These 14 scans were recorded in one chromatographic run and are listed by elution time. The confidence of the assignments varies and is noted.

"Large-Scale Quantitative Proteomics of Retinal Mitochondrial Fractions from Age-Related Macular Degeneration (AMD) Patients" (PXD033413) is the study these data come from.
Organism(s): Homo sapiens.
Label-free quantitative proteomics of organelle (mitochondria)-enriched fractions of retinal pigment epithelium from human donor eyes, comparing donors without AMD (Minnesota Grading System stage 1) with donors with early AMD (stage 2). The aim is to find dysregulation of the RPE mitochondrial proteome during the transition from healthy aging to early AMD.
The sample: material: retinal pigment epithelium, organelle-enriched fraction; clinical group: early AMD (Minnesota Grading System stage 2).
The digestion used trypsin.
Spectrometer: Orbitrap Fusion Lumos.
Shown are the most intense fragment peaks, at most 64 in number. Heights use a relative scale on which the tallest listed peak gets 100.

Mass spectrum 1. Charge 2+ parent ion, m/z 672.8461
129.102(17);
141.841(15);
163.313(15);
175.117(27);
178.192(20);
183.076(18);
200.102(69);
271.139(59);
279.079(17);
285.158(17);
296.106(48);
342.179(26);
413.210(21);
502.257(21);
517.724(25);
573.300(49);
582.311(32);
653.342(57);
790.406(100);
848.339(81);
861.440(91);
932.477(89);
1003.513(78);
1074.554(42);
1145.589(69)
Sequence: AQAAAAAHAAQAHR
Probability correct: 99%
Precursor error: -2.3 ppm
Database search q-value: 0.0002
Annotation: 790.406: y7; 861.440: y8; 932.477: y9; 1003.513: y10; 1145.589: y12; 200.102: b2; 271.139: b3; 653.342: y6; 573.300: y12 2+; 1074.554: y11; 582.311: y5; 175.117: y1; 342.179: b4; 502.257: y10 2+; 413.210: b5; 183.076: b2-NH3

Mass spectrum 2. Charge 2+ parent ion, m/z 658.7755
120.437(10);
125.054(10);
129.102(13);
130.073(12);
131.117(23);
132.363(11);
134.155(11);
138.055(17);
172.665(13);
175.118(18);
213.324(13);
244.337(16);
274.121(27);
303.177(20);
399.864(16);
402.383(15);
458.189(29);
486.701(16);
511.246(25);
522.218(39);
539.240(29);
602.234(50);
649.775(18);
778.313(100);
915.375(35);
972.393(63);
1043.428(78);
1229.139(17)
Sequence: LC[+57.0215]AGHGEC[+57.0215]EAGR
Probability correct: 99%
Precursor error: -2.5 ppm
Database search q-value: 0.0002
Annotation: 778.313: y7; 1043.428: y10; 972.393: y9; 602.234: y11 2+; 522.218: y10 2+; 915.375: y8; 539.240: b5; 458.189: y8 2+; 274.121: b2; 511.246: a5; 303.177: y3; 175.118: y1; 649.775: prec-H2O 2+; 486.701: y9 2+

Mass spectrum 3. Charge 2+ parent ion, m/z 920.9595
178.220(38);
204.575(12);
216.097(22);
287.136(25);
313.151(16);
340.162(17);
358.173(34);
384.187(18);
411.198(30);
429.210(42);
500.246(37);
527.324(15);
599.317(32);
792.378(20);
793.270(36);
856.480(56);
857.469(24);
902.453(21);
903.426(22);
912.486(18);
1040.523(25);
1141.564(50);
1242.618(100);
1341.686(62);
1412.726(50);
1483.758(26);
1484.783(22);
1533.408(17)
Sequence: SGAAAAAVTTETAQHAQGAK
Probability correct: 90%
Precursor error: -1.7 ppm
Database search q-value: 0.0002
Annotation: 1242.618: y12; 1341.686: y13; 1412.726: y14; 1141.564: y11; 429.210: b6; 500.246: b7; 358.173: b5; 599.317: b8; 411.198: b6-H2O; 1483.758: y15; 287.136: b4; 1040.523: y10; 216.097: b3; 340.162: b5-H2O

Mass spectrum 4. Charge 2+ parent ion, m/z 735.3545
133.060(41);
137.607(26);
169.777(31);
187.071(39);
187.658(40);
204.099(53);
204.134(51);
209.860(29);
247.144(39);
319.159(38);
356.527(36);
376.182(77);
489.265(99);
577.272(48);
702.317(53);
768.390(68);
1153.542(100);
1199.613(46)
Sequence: NEDKPIAPC[+57.0215]GAIAN
Probability correct: 90%
Precursor error: -2.4 ppm
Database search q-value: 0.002
Annotation: 1153.542: b11; 376.182: b7-NH3 2+; 768.390: b7; 204.099: y2; 702.317: y7; 577.272: b11 2+; 133.060: y1; 187.071: y2-NH3

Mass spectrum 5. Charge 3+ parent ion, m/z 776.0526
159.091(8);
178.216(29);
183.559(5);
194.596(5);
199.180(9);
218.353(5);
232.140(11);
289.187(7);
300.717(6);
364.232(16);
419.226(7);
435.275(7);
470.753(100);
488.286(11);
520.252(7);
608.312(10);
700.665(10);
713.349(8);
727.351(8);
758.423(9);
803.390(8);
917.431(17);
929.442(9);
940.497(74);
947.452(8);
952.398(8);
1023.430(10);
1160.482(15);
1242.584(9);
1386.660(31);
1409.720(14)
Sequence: LLHAC[+57.0215]AHNPTGVDPRPEQWK
Probability correct: 90%
Precursor error: -3.3 ppm
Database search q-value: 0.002
Annotation: 470.753: y7 2+; 940.497: y7; 1386.660: b13; 917.431: b8; 364.232: b3; 1409.720: y12; 700.665: y18 3+; 608.312: internal PRPEQ; 199.180: a2; 159.091: imm(W); 803.390: b7; 435.275: b4

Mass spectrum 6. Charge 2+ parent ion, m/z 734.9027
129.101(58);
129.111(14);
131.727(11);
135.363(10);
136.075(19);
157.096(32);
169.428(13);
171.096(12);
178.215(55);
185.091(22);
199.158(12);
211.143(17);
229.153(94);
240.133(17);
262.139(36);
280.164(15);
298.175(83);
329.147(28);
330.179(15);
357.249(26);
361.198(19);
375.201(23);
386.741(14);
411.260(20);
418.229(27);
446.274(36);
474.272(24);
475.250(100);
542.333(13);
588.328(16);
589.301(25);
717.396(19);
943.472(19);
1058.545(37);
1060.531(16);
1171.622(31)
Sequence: SPLLSQETAGQKPL
Probability correct: 90%
Precursor error: -1.7 ppm
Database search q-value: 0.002
Annotation: 229.153: y2; 298.175: b3; 1058.545: y10; 157.096: a2; 1171.622: y11; 357.249: y3; 185.091: b2; 411.260: b4; 211.143: y2-H2O; 280.164: b3-H2O; 542.333: y5

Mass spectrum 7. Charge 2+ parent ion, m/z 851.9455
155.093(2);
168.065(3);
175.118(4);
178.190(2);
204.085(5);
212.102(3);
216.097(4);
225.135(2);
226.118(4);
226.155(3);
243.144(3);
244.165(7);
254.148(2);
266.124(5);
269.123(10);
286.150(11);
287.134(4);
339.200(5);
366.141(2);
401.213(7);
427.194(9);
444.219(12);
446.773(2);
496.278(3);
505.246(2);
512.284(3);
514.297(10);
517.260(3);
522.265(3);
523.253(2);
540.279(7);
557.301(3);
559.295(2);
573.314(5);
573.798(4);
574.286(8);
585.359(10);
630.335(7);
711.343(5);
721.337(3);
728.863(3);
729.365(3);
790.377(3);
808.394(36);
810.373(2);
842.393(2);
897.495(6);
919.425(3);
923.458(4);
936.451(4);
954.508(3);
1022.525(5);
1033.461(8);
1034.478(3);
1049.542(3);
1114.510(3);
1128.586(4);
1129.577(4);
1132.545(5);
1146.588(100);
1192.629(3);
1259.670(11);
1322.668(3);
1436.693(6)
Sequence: ASQ[+0.9840]RIPLQPHGPGLGSS
Probability correct: 90%
Precursor error: -2.0 ppm
Annotation: 1146.588: y12; 808.394: y9; 444.219: b4; 1259.670: y13; 286.150: internal Q[+0.9840]R; 427.194: b4-NH3; 574.286: y7; 540.279: b5-NH3; 630.335: y13 2+; 711.343: y8; 573.314: internal PLQPH; 339.200: internal PLQ; 573.798: y12 2+; 936.451: y10; 1128.586: y12-H2O; 226.118: internal QP; 1049.542: y11; 919.425: y10-NH3; 517.260: y6; 790.377: y9-H2O; 212.102: internal GPG; 557.301: b5; 559.295: internal PHGPGL

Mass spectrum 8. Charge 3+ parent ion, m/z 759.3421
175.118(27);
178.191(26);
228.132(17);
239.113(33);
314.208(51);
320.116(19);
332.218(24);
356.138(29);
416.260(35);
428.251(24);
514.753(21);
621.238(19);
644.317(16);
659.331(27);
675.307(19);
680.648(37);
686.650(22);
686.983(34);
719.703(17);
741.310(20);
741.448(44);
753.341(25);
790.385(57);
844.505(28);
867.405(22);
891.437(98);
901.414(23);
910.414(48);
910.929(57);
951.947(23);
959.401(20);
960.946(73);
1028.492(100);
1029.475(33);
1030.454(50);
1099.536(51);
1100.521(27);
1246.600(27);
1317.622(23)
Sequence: MSHTSGSAAEAFAHTMQDLQR
Probability correct: 99%
Precursor error: -2.9 ppm
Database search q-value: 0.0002
Annotation: 1028.492: y8; 891.437: y7; 960.946: y18 2+; 790.385: y6; 1099.536: y9; 910.414: y17 2+; 416.260: y3; 686.983: y19 3+ iso1; 239.113: internal HT; 1029.475: y19 2+; 356.138: b3; 175.118: y1; 659.331: y11 2+; 1246.600: y10; 753.341: prec-H2O 3+; 901.414: y17-H2O 2+; 1317.622: y11; 951.947: y18-H2O 2+; 686.650: y19 3+; 514.753: y8 2+; 741.310: b8-H2O; 959.401: b10

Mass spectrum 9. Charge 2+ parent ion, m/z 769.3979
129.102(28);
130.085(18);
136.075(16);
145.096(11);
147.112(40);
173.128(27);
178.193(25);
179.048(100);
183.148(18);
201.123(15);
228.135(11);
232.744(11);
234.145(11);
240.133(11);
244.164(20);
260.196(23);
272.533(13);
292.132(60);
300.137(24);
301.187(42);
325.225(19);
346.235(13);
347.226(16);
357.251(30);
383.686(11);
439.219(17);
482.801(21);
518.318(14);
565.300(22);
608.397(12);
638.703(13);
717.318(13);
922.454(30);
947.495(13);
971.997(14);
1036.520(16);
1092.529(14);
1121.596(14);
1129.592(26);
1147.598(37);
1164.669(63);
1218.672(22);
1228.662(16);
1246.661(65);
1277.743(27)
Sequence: KPVPPSPEDLSVIC[+57.0215]
Probability correct: 90%
Precursor error: -2.9 ppm
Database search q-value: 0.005
Annotation: 179.048: y1; 1246.661: b12; 292.132: y2; 1147.598: b11; 1129.592: b11-H2O; 1218.672: a12; 565.300: b11-H2O 2+; 325.225: b3; 1228.662: b12-H2O; 947.495: b9

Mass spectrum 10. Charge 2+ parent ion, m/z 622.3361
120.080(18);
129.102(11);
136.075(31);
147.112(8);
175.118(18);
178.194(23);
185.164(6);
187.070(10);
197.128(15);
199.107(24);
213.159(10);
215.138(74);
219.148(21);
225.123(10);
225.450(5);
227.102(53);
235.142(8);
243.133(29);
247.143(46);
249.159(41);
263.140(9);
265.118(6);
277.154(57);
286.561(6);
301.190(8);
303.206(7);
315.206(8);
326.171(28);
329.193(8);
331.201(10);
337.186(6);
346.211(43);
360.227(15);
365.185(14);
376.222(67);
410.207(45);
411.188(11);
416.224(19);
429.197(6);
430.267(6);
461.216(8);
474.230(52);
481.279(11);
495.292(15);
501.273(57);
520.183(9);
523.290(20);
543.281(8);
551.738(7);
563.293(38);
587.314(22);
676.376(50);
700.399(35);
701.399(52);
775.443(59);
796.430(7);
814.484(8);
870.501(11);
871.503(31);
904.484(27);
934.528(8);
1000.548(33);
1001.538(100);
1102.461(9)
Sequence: LEPEVLFSGPR
Probability correct: 99%
Precursor error: -2.6 ppm
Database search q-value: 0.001
Annotation: 1001.538: y9; 215.138: a2; 775.443: y7; 501.273: y9 2+; 676.376: y6; 563.293: y5; 243.133: b2; 326.171: internal PEV; 904.484: y8; 416.224: y4; 175.118: y1; 120.080: imm(F); 360.227: internal VLF; 225.123: b2-H2O; 329.193: y3

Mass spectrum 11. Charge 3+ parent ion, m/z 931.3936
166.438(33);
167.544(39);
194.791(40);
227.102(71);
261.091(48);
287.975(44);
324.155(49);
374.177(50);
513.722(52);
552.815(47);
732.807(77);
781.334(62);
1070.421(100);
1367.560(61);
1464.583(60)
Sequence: MELMTPAAC[+57.0215]PEPPPEAPTEDDHDEL
Probability correct: 90%
Precursor error: -2.6 ppm
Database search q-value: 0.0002
Annotation: 1070.421: y9; 732.807: y13 2+; 227.102: internal PE; 781.334: y14 2+; 1367.560: y12; 1464.583: y13; 374.177: b3; 324.155: internal PEP; 261.091: b2

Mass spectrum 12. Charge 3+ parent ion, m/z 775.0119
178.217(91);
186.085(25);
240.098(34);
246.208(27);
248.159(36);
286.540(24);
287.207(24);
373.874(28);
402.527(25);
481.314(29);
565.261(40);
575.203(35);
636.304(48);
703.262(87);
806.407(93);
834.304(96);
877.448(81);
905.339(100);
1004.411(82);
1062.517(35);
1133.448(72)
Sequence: C[+39.9949]FFHQMAVEQGQAGLAAMDTK
Probability correct: 70%
Annotation: 905.339: b7; 834.304: b6; 806.407: y8; 703.262: b5; 1004.411: b8; 877.448: y9; 1133.448: b9; 636.304: y6; 565.261: y5; 248.159: y2; 575.203: b4; 1062.517: y11; 186.085: internal QG

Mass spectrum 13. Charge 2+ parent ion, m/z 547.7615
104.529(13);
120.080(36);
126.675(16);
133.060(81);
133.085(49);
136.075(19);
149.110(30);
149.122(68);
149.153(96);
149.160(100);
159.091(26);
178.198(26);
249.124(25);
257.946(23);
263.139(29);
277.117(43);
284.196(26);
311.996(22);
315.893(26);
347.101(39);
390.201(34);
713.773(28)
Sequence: FELLGC[+57.0215]ELN
Probability correct: 40%
Annotation: 133.060: y1; 277.117: b2; 347.101: internal GC[+57.0215]E; 120.080: imm(F); 390.201: b3; 284.196: internal LLG; 249.124: a2

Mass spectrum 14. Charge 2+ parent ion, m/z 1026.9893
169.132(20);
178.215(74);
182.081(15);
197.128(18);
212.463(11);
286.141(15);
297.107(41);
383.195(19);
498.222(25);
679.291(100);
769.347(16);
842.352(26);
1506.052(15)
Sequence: GVEVTDNALVNVYPVGEDY
Probability correct: 90%
Precursor error: -2.3 ppm
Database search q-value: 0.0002
Annotation: 679.291: y6; 297.107: y2; 842.352: y7; 498.222: internal PVGED; 169.132: internal PV-CO; 383.195: internal PVGE; 197.128: internal PV; 286.141: b3; 182.081: y1